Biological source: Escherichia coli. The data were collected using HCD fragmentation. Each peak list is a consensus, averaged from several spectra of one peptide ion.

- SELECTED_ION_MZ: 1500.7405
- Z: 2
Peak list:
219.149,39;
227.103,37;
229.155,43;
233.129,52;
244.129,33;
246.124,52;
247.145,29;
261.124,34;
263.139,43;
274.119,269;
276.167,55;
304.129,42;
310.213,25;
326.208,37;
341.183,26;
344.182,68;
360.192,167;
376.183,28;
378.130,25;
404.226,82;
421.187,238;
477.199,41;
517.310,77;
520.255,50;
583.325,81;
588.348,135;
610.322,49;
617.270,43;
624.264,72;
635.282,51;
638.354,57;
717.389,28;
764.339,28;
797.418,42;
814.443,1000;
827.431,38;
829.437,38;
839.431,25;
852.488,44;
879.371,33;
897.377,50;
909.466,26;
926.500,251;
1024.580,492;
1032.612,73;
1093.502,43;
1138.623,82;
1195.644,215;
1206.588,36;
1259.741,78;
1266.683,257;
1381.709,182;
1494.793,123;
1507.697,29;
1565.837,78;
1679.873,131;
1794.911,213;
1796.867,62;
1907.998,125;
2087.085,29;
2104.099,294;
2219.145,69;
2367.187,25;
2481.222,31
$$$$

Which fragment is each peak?
276.167 [y2 +TR]; 404.226 [y3 +Q]; 517.310 [y4 +L]; 588.348 [y5 +A]; 717.389 [y6 +E]; 814.443 [y7 +P]; 1024.580 [y9 +PI]; 1138.623 [y10 +N]; 1195.644 [y11 +G]; 1266.683 [y12 +A]; 1381.709 [y13 +D]; 1494.793 [y14 +L]; 1565.837 [y15 +A]; 1679.873 [y16 +N]; 1794.911 [y17 +D]; 1907.998 [y18 +I]; 2104.099 [y20 +PV]; 2219.145 [y21 +D]; 2481.222 [y23 +DF]; 274.119 [b2 +SW]; 421.187 [b3 +F]; 520.255 [b4 +V]; 635.282 [b5 +D]; 897.377 [b7 +FD]; 1093.502 [b9 +PV]; 1206.588 [b10 +I]; 797.418 [y7-NH3]; 2087.085 [y20-NH3]; 617.270 [b5-H2O]; 764.339 [b6-H2O]; 879.371 [b7-H2O]; 246.124 [a2]; 219.149 [internal FV-CO]; 227.103 [internal PE]; 247.145 [internal FV]; 310.213 [internal PVI]; 378.130 [internal DFD]; 477.199 [internal VDFD]; 610.322 [internal PVIDNA]

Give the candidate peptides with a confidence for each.
1. SWFVDFDPVIDNALDAGNPIPEALQTR | secure, 99%

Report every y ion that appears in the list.
y2, y3, y4, y5, y6, y7, y9, y10, y11, y12, y13, y14, y15, y16, y17, y18, y20, y21 and y23.

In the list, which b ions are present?
b2, b3, b4, b5, b7, b9 and b10.